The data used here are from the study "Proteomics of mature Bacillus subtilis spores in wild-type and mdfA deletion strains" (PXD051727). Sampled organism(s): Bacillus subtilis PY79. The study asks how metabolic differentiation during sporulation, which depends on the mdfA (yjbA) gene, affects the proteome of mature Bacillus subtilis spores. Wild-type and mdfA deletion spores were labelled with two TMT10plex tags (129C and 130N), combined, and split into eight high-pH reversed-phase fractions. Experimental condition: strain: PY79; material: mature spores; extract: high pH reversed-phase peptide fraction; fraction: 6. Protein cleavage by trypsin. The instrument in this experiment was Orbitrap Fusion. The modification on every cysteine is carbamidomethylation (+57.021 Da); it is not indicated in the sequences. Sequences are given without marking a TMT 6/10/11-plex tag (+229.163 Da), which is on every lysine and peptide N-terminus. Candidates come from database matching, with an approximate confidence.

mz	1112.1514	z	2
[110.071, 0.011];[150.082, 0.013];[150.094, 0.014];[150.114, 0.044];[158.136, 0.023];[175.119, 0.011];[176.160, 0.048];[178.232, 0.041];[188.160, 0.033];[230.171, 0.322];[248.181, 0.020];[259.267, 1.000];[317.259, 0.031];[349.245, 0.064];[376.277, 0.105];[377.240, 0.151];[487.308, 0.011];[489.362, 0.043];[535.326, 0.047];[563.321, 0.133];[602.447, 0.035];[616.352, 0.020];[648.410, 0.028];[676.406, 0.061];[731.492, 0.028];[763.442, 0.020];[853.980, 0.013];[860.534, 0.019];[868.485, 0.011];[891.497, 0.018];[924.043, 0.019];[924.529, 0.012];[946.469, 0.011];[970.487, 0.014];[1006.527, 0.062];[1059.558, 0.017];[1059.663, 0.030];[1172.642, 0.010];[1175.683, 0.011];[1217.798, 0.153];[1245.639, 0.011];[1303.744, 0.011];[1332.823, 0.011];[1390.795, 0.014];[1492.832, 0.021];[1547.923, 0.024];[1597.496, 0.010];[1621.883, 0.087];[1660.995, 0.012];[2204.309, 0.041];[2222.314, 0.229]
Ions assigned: {"376.277": "y1+ +K", "489.362": "y2+ +L", "602.447": "y3+ +L", "731.492": "y4+ +E", "860.534": "y5+ +E", "1217.798": "y6+ +K", "1332.823": "y7+ +D", "1547.923": "y9+ +SQ", "1660.995": "y10+ +L", "924.043": "y11++ +W", "377.240": "b1+ +F", "563.321": "b2+ +W", "676.406": "b3+ +L", "763.442": "b4+ +S", "891.497": "b5+ +Q", "1006.527": "b6+ +D", "1492.832": "b8+ +KE", "1621.883": "b9+ +E", "924.529": "b11++ +LL", "349.245": "a1+", "535.326": "a2+", "648.410": "a3+", "616.352": "internal KEE", "230.171": "intact tag"}
Suggested sequence: FWLSQDKEELLK (very high, 99%)
Chemical formula: C96[13C]12H170N19[15N]3O27 | Calculated mass: 2222.2919 Da | Error: -1.7 ppm | Matched intensity: 46% | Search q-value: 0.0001 | Protein match: S-ribosylhomocysteine lyase (luxS, O34667) | Observed mass: 2222.288 Da